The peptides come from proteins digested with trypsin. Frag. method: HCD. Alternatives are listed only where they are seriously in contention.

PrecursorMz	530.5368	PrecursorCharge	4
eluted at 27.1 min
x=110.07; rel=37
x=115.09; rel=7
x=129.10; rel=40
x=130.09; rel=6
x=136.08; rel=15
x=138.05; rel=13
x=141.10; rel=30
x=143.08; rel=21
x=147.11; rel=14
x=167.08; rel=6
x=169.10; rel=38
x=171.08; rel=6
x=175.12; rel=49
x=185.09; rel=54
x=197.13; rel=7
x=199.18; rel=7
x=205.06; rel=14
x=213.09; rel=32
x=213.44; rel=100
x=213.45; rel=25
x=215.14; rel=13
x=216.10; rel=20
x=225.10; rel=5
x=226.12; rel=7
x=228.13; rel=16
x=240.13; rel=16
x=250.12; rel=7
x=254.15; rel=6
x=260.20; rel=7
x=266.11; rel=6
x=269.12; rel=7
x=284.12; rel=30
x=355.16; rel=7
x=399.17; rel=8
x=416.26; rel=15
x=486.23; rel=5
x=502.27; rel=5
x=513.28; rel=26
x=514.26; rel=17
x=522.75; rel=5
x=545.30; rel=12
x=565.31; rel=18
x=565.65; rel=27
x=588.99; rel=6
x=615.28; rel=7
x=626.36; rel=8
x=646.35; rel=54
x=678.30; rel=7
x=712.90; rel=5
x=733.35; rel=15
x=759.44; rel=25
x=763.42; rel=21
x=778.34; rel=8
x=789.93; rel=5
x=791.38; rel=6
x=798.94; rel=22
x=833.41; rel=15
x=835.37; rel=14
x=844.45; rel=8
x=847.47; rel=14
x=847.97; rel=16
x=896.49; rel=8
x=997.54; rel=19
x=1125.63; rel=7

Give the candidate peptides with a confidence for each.
1. DPAAAPATGNKKTHLTELQR	very high

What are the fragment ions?
mz,ion
110.07,imm H
115.09,int(AA-CO)
141.10,int(PA-CO)
143.08,int(AA)
169.10,int(PA)
175.12,y(1)
185.09,a(2)
197.13,int(LT-H2O)
213.09,b(2)
215.14,int(LT)
240.13,int(PAA)
266.11,b(3)-H2O
284.12,b(3)
355.16,b(4)
416.26,y(3)
545.30,y(4)
565.31,y(15)^3+
565.65,y(15)^3+ isotope
588.99,y(16)^3+
646.35,y(5)
712.90,y(12)^2+
759.44,y(6)
763.42,y(13)^2+
789.93,y(14)-H2O^2+
798.94,y(14)^2+
847.47,y(15)^2+
847.97,y(15)^2+ isotope
896.49,y(7)
997.54,y(8)
1125.63,y(9)

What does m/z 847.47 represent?
Identity of m/z 847.47: y(15)^2+ - the last 15 residues (PATGNKKTHLTELQR), charge 2+.

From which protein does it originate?
2-oxoglutarate dehydrogenase complex component E1 (OGDH, Q02218, Homo sapiens), residues 989 to 1008.

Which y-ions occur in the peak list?
y1, y3, y4, y5, y6, y7, y8, y9, y12, y13, y14, y15 and y16.